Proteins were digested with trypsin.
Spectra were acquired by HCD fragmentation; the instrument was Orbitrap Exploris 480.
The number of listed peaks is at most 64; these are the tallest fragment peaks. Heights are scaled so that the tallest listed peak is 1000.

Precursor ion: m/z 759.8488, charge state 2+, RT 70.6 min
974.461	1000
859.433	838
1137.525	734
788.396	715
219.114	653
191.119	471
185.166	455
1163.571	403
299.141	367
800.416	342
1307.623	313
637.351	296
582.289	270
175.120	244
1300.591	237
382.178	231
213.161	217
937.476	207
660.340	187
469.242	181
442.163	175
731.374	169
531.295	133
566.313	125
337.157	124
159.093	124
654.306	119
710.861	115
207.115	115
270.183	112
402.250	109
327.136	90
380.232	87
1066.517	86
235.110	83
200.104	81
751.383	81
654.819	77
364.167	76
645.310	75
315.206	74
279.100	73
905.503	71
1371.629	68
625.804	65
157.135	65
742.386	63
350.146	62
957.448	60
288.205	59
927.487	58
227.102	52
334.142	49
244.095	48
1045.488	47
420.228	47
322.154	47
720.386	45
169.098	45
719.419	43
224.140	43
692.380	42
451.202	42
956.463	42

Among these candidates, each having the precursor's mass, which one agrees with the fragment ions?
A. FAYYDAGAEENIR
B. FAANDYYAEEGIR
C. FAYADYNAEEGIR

Pick A, FAYYDAGAEENIR.

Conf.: 99%
Matched peaks: 175.120 y(1) +R | 288.205 y(2) +I | 402.250 y(3) +N | 531.295 y(4) +E | 660.340 y(5) +E | 731.374 y(6) +A | 788.396 y(7) +G | 859.433 y(8) +A | 974.461 y(9) +D | 1137.525 y(10) +Y | 1300.591 y(11) +Y | 1371.629 y(12) +A | 219.114 b(2) +FA | 382.178 b(3) +Y | 364.167 b(3)-H2O | 191.119 a(2) | 200.104 int AGA | 207.115 int AY-CO | 235.110 int AY | 244.095 int EN | 279.100 int YD | 299.141 int YY-CO | 327.136 int YY | 442.163 int YYD